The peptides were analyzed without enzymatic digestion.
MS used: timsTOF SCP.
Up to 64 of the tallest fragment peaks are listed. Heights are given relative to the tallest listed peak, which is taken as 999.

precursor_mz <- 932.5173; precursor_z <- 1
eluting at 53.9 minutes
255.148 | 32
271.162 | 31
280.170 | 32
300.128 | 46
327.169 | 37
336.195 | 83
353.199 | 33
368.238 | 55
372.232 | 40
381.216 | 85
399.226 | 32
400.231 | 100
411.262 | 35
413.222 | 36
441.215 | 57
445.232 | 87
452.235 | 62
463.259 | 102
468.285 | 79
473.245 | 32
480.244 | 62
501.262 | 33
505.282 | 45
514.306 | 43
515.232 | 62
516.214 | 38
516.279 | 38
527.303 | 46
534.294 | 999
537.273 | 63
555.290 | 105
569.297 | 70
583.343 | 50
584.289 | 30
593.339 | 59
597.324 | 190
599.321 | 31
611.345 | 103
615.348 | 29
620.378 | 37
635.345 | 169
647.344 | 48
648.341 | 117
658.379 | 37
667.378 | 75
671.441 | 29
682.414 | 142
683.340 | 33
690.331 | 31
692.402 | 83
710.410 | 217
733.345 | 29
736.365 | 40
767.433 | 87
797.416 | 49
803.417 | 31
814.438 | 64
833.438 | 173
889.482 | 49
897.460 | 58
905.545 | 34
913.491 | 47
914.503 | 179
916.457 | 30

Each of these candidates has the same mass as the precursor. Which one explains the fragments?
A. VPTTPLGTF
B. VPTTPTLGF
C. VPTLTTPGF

B, i.e. VPTTPTLGF. A count of matched b and y ions gives 6 for A, 8 for B and 6 for C.

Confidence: 99%
Identified fragments: 336.195 = y3+ | 381.216 = b4-H2O+ | 399.226 = b4+ | 516.279 = y5-H2O+ | 534.294 = y5+ | 597.324 = b6+ | 611.345 = int PTTPTL | 635.345 = y6+ | 682.414 = a7+ | 692.402 = b7-H2O+ | 710.410 = b7+ | 767.433 = b8+ | 833.438 = y8+ | 914.503 = prec-H2O+